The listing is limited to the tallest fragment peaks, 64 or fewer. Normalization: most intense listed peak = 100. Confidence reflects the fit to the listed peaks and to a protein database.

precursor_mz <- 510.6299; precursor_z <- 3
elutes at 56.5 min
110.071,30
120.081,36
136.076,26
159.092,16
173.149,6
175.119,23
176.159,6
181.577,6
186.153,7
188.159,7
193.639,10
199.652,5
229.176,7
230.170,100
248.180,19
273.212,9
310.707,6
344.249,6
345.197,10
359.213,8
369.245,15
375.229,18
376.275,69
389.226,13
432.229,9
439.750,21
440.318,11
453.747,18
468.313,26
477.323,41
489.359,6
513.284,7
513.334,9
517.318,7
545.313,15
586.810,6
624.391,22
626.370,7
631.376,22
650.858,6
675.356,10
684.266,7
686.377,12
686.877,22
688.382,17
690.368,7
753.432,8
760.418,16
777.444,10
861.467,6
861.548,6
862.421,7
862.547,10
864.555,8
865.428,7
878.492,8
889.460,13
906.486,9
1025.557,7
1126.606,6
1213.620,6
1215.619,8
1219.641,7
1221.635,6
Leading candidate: [TMT6plex]-RVYEEFTK[TMT6plex] - 99%
Formula: C65[13C]8H114N14[15N]2O19
Mass error: +1.5 ppm
Explained intensity: 50%
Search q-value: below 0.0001
Taxon: Mus musculus
Precursor neutral mass: 1528.868 Da
Stretches of unproven order: V2-E4
Assignments: 120.081 imm F, 136.076 imm Y, 193.639 b1++, 230.170 whole tag, 376.275 y1, 389.226 b4++, 453.747 b5++, 468.313 b2-NH3, 477.323 y2, 624.391 y3, 631.376 b3-NH3, 753.432 y4, 760.418 b4-NH3, 777.444 b4, 878.492 a5, 889.460 b5-NH3, 906.486 b5, 1126.606 y7-H2O

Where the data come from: Biological source: Mus musculus. The sample: strain: C57BL/6J background; material: hippocampus; time: postnatal day 20; extract: total proteome (phospho-enrichment flow-through), high-pH reversed-phase fraction; tmt mix: 5 control and 5 Ndr1/2 double knockout hippocampi; fraction: high-pH fraction 4. The digestion used trypsin. Instrument and fragmentation method: Orbitrap Eclipse, HCD.